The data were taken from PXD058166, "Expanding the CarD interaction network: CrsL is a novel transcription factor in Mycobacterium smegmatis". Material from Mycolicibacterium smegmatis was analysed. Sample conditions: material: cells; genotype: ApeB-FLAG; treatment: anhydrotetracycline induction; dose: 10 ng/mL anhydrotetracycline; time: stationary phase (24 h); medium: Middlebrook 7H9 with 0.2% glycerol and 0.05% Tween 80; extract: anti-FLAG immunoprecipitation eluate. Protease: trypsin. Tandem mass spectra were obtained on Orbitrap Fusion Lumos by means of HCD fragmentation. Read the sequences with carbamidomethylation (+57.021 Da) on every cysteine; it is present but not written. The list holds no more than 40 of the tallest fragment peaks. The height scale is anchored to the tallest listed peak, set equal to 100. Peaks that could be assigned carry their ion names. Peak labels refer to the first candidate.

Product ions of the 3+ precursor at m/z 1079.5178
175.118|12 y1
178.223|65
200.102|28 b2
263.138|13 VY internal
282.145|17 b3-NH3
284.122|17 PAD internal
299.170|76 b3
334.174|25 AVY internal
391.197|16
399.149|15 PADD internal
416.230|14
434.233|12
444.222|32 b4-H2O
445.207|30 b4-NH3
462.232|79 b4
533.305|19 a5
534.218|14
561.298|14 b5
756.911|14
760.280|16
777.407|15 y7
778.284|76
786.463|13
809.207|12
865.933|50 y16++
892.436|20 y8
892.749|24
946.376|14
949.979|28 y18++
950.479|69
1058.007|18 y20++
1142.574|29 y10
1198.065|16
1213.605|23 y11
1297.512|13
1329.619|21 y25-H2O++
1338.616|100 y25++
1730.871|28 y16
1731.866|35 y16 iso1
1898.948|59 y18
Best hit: QAVYVPADDYTDPAPATTFAHLDATTELSR (prob. 90%)
Mass error: +0.2 ppm | Bond coverage: 12 of 29 | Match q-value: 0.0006 | Protein's organism: Mycolicibacterium smegmatis | Precursor neutral mass: 3235.532 Da | Peptide ends: one end was not made by the enzyme | Order taken from the database: Q1-A2, P6-Y10, T11-D12, P13-A14, P15-F19, H21-L22, A24-S29